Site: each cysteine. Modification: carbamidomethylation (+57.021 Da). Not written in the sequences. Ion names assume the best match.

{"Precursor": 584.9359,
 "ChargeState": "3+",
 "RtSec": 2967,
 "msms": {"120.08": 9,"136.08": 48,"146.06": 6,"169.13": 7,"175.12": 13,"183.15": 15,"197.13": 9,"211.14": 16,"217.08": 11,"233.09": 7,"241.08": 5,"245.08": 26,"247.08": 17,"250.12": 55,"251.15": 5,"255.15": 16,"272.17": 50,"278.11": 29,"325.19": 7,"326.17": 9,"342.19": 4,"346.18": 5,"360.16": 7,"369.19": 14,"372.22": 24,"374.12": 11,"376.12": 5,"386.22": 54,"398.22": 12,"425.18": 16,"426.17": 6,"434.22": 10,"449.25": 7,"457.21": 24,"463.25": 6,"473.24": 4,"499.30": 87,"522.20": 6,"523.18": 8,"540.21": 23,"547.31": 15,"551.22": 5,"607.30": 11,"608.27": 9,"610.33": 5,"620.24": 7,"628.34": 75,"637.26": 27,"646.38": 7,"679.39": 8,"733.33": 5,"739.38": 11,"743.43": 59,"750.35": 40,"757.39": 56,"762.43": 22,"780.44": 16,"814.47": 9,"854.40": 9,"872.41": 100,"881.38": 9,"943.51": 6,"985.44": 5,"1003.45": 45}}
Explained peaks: y1+ 175.12; y2+ 272.17; y3+ 386.22; y4+ 499.30; y5+ 628.34; y6+ 757.39; y7+ 872.41; y8+ 1003.45; y10++ 607.30; b2+ 278.11; b3+ 425.18; b4+ 540.21; b5+ 637.26; b6+ 750.35; b7+ 881.38; y2-NH3+ 255.15; y3-NH3+ 369.19; y5-H2O+ 610.33; y6-H2O+ 739.38; y7-H2O+ 854.40; y8-H2O+ 985.44; b4-H2O+ 522.20; b4-NH3+ 523.18; b5-NH3+ 620.24; b6-NH3+ 733.33; a2+ 250.12; PL-CO internal 183.15; PL internal 211.14; DE-CO internal 217.08; DE internal 245.08; MD internal 247.08; INP internal 325.19; DPL internal 326.17; PLM internal 342.19; FDP internal 360.16; DEE internal 374.12; MDE internal 376.12; YFD internal 426.17; DPLM internal 457.21; FDPL internal 473.24; immonium F 120.08; immonium Y 136.08
Peptide candidates:
1) NYFDPLMDEEINPR | 0.99
Chemical formula: C77H113N19O26S
Mass error: +1.9 ppm
Bonds covered: 12 of 13
Taxon: Homo sapiens
Residues the ladder does not order: N1-Y2

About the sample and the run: Sample organism: Homo sapiens. The proteins underwent trypsin digestion. For these spectra the fragmentation method was HCD.